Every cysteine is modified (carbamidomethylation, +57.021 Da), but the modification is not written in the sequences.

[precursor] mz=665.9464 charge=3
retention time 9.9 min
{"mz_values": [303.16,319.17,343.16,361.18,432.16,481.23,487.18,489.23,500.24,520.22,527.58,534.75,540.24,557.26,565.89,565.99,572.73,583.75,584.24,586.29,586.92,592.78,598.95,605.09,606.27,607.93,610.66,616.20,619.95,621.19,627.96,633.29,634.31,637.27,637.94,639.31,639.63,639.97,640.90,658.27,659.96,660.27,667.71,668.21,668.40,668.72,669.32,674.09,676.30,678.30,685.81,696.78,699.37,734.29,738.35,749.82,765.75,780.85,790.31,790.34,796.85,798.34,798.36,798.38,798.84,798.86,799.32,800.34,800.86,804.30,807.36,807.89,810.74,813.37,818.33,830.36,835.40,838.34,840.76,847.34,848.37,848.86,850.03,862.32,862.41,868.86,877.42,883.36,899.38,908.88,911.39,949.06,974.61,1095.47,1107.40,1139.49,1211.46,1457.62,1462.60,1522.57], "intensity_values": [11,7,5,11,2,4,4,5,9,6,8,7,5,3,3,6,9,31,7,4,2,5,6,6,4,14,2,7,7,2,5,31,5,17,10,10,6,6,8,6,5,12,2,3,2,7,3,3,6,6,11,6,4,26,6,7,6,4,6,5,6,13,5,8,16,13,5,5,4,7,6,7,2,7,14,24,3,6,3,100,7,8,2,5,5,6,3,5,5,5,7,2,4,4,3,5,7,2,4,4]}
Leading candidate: SSKPEGEAGRS(ph)PGEADEGR - high
Mods: phosphorylation on S11
Calculated monoisotopic mass: 1994.8331 Da
Backbone bonds with an ion: 8 of 18
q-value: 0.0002
Source protein: Signal-induced proliferation-associated 1-like protein 3 (SIPA1L3, O60292)
Species: Homo sapiens
Observed mass: 1994.817 Da
Stretches of unproven order: P4-E5, E7-R10, P12-G13, E14-D16, E17-R19
Peaks accounted for: y3 = 361.18, y6 = 676.30, y8 = 830.36, y14^2 = 734.29, y16^2 = 847.34, y17^2 = 911.39, y17^3 = 607.93, b3 = 303.16, b6 = 586.29, b10^2 = 500.24, b11^2 = 583.75, b16^2 = 818.33, y6-18 = 658.27, y9-98 = 899.38, y13-18^2 = 696.78, y15-98^2 = 749.82, y15-17^2 = 790.31, y16-98^2 = 798.36, y16-18^2 = 838.34, y17-98^2 = 862.41, b11-98^2 = 534.75, precursor-98^3 = 633.29, precursor-18^3 = 659.96, precursor-17^3 = 660.27

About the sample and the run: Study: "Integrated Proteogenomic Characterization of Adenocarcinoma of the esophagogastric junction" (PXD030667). Species sampled: Homo sapiens. Enzyme: trypsin. Instrument: autoflex.